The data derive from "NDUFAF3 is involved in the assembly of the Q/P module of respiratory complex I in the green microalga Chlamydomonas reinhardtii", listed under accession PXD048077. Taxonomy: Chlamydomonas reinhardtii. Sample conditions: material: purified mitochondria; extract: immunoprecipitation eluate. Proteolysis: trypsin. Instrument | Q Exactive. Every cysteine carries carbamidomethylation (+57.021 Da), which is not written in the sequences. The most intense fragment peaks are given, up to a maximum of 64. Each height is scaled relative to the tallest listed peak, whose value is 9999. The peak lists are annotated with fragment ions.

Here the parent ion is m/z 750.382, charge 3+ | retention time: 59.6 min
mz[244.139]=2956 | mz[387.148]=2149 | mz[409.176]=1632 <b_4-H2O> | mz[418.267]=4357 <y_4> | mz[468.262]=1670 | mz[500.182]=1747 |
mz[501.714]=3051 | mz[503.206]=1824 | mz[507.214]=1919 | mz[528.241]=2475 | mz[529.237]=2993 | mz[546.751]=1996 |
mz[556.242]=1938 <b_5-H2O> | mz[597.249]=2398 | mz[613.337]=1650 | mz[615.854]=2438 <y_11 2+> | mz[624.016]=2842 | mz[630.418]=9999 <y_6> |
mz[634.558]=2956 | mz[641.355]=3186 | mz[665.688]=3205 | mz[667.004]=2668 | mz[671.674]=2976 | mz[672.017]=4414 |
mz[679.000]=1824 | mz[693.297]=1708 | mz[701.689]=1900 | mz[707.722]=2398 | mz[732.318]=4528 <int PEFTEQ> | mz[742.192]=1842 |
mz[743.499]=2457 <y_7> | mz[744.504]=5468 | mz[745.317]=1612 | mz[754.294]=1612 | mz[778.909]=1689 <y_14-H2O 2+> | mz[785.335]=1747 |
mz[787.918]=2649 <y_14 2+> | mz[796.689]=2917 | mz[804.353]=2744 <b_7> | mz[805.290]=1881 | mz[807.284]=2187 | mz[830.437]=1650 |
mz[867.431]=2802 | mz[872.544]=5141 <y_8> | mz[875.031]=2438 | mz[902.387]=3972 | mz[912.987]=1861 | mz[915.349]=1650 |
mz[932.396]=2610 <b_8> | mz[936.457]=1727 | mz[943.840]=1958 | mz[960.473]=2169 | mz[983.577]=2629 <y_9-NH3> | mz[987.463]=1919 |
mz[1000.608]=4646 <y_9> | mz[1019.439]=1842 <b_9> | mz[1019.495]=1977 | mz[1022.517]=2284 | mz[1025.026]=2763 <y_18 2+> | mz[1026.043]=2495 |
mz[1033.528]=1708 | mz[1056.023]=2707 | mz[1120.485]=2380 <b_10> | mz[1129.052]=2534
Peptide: EAPEFTEQSTEQEILVTGIK
Certainty: 0.99
Molecular formula: C98H157N23O37 | Monoisotopic mass: 2248.1111 Da | Explained intensity: 34% | Protein match: ATP synthase subunit beta, mitochondrial (ATP2, P38482) | Residues: 146-165 | Order not fixed by the main ion series: E1-A2, P3-T6, L15-V16, T17-K20